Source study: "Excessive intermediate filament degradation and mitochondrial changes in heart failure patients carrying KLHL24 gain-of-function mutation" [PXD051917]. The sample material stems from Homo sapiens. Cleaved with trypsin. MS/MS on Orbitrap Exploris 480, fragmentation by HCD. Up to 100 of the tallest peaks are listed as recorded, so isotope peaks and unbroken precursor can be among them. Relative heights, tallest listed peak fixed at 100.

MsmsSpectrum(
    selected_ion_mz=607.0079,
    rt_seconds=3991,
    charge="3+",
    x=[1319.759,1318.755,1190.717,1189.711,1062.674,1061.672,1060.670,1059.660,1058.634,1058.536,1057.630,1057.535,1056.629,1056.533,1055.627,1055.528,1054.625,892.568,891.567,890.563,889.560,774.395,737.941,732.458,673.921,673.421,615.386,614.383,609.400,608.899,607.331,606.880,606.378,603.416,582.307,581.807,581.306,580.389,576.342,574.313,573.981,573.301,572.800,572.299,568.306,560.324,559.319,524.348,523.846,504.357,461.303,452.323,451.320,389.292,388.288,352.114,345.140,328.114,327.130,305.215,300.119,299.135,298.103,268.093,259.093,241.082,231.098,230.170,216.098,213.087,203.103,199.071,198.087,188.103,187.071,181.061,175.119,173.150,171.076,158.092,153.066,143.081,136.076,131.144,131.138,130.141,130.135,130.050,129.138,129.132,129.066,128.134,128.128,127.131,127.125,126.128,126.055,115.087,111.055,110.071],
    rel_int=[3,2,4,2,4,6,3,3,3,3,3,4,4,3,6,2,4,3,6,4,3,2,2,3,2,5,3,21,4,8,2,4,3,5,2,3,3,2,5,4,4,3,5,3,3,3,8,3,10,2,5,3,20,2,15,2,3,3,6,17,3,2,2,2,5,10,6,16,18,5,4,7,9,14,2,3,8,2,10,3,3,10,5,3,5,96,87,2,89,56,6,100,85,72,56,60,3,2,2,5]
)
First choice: NTEEEGLK[TMTpro]YK[TMTpro] (high)
Share of listed intensity explained: 76%
Measured neutral mass: 1818.002 Da
Residues whose order the peaks leave open: N1-T2
Labelled peaks: 451.320 (y1), 614.383 (y2), 523.846 (y3^2), 580.389 (y4^2), 608.899 (y5^2), 673.421 (y6^2), 737.941 (y7^2), 216.098 (b2), 345.140 (b3), 198.087 (b2-18), 199.071 (b2-17), 327.130 (b3-18), 328.114 (b3-17), 188.103 (a2), 603.416 (GLK[TMTpro] internal), 732.458 (EGLK[TMTpro] internal), 136.076 (imm(Y)), 305.215 (whole tag), 126.128 (tag reporter), 127.125 (tag reporter), 127.131 (tag reporter), 128.128 (tag reporter), 128.134 (tag reporter), 129.132 (tag reporter), 129.138 (tag reporter), 130.135 (tag reporter), 130.141 (tag reporter), 131.138 (tag reporter), 131.144 (tag reporter), 452.323 (y1 isotope), 524.348 (y3^2 isotope), 609.400 (y5^2 isotope), 615.386 (y2 isotope), 673.921 (y6^2 isotope)